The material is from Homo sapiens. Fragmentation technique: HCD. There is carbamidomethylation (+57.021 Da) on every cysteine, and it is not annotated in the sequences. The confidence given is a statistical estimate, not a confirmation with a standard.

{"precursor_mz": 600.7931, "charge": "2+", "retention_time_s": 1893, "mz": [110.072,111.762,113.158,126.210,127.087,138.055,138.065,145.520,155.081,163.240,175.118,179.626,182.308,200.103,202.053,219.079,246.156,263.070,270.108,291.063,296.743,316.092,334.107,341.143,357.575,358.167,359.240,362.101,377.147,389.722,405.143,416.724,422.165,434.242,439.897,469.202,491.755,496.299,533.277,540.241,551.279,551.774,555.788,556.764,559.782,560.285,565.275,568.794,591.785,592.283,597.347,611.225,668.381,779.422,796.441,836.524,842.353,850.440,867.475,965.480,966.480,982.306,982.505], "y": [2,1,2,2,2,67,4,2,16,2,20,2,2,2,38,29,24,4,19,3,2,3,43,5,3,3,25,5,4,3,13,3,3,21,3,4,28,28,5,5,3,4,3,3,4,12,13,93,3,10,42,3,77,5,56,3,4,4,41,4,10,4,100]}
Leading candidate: AM[Oxidation]DAQATHLAR (very high)
Modified residues: oxidation on M2
Chemical formula: C48H81N17O17S
Error: -0.0 ppm
Organism: Homo sapiens
Neutral mass: 1199.572 Da
Annotation:
- 982.51: y9
- 568.79: precursor-CH4SO++
- 668.38: y6
- 796.44: y7
- 334.11: b3
- 597.35: y5
- 867.48: y8
- 219.08: b2
- 496.30: y4
- 491.76: y9++
- 359.24: y3
- 246.16: y2
- 434.24: y8++
- 175.12: y1
- 270.11: b3-CH4SO
- 155.08: b2-CH4SO
- 565.28: y10++
- 405.14: b4
- 592.28: precursor-NH3++
- 533.28: y10-CH4SO++
- 779.42: y7-NH3
- 341.14: b4-CH4SO
- 540.24: b6-CH4SO
- 850.44: y8-NH3
- 965.48: y9-NH3
- 842.35: b8
- 377.15: a4
- 263.07: M[Oxidation]D internal
- 469.20: b5-CH4SO
- 556.76: y10-NH3++
- 591.79: precursor-H2O++
- 389.72: y7-H2O++
- 316.09: b3-H2O
- 110.07: H immonium
- 200.10: AQ internal